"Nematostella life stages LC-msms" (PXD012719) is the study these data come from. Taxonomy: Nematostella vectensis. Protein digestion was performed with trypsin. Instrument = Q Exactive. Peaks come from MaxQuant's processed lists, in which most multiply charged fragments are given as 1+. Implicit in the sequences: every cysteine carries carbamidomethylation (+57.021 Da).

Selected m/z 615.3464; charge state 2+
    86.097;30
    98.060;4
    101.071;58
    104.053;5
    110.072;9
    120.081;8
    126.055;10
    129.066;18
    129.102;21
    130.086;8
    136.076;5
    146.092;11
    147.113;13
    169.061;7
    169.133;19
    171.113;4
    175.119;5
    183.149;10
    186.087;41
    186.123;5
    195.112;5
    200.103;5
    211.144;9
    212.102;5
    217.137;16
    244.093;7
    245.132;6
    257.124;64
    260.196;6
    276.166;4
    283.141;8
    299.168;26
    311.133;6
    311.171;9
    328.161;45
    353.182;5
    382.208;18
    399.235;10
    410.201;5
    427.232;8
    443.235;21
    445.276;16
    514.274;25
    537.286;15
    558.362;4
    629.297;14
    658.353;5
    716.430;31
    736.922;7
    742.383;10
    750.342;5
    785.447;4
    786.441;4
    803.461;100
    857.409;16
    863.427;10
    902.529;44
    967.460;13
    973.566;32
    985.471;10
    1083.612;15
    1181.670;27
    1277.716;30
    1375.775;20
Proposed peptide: AGQAVSGTLGQLK, probability 99%
Modifications: none
Molecular formula: C52H92N16O18
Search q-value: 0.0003
Protein match: Uncharacterized protein (NEMVEDRAFT_v1g239950, A7RQD5)
Position in protein: 165-177
Protein's organism: Nematostella vectensis
Neutral mass: 1228.678 Da
Order not shown by the fragments: A1-G2, G7-T8, G10-Q11
Peak annotations: y_1 147.113, y_2 260.196, y_4 445.276, y_5 558.362, y_7 716.430, y_8 803.461, y_9 902.529, y_10 973.566, b_2 129.066, b_3 257.124, b_4 328.161, b_5 427.232, y_1-H2O 129.102, y_1-NH3 130.086, y_8-H2O 785.447, y_8-NH3 786.441, y_11-H2O 1083.612, b_4-NH3 311.133, b_5-NH3 410.201, a_2 101.071, a_5 399.235, int AV 171.113, int GQ 186.087, int QA 200.103, imm. L/I 86.097